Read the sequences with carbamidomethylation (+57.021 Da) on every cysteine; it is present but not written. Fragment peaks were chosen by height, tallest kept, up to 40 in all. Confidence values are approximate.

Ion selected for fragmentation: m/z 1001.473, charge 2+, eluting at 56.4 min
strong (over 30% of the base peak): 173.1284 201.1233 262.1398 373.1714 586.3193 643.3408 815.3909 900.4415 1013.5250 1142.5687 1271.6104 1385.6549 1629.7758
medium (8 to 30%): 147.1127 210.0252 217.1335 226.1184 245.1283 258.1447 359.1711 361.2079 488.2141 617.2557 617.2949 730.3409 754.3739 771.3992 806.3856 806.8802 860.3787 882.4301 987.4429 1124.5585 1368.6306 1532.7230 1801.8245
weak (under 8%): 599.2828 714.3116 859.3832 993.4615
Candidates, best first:
1) TVGDPFNEEIEQGPQVDK - very strong, 99%
Chemical formula: C86H132N22O33; Intensity explained: 97%; Bonds covered: 15 of 17; Protein's organism: Porites lobata; Neutral mass: 2000.931 Da; Stretches of unproven order: T1-V2, P14-Q15
Assigned peaks: 147.1127 is y1; 262.1398 is y2; 361.2079 is y3; 586.3193 is y5; 643.3408 is y6; 771.3992 is y7; 900.4415 is y8; 1013.5250 is y9; 1142.5687 is y10; 1271.6104 is y11; 1385.6549 is y12; 1532.7230 is y13; 1629.7758 is y14; 815.3909 is y14(2+); 1801.8245 is y16; 201.1233 is b2; 258.1447 is b3; 373.1714 is b4; 617.2949 is b6; 860.3787 is b8; 754.3739 is y7-NH3; 882.4301 is y8-H2O; 1124.5585 is y10-H2O; 1368.6306 is y12-NH3; 806.3856 is y14-H2O(2+); 806.8802 is y14-NH3(2+); 599.2828 is b6-H2O; 714.3116 is b7-NH3; 173.1284 is a2; 217.1335 is int PF-CO; 226.1184 is int PQ; 245.1283 is int PF; 359.1711 is int PFN; 488.2141 is int PFNE; 617.2557 is int PFNEE; 730.3409 is int PFNEEI

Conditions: The sample is from Porites lobata. Recorded for this sample: material: coral fragment; extract: host S9 post-mitochondrial protein fraction, tryptic digest. Proteolysis was carried out with trypsin. Spectra were recorded on Q Exactive using HCD fragmentation.